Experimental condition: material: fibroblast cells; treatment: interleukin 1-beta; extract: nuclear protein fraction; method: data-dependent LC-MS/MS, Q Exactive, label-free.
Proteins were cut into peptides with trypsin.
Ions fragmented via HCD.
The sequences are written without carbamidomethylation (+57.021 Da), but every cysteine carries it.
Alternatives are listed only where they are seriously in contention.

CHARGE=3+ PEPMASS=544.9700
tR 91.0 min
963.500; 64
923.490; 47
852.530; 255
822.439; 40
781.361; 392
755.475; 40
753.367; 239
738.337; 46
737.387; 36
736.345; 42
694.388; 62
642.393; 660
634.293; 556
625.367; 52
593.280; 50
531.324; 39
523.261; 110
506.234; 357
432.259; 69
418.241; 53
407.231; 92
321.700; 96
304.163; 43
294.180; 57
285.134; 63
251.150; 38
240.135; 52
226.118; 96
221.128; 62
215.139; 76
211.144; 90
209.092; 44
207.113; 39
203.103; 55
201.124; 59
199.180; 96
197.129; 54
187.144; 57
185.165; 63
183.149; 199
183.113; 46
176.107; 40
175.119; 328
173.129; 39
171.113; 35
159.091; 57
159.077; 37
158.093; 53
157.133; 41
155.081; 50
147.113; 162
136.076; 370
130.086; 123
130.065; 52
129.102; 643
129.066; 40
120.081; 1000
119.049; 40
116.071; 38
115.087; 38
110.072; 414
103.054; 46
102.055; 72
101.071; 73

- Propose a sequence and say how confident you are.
  RFSDQFPLPLKER
Confidence: 90%
Next best: nothing close

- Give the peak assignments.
  101.071	imm. Q
102.055	imm. E
120.081	imm. F
158.093	y1-NH3+
175.119	y1+
183.149	int PL-CO
211.144	int PL
304.163	y2+
321.700	y5++
432.259	y3+
506.234	b4+
625.367	y5-NH3+
634.293	b5+
642.393	y5+
753.367	a6+
755.475	y6+
781.361	b6+
852.530	y7+

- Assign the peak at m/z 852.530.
  You are looking at y7+ at m/z 852.530, which corresponds to the last 7 residues (PLPLKER), charge 1+.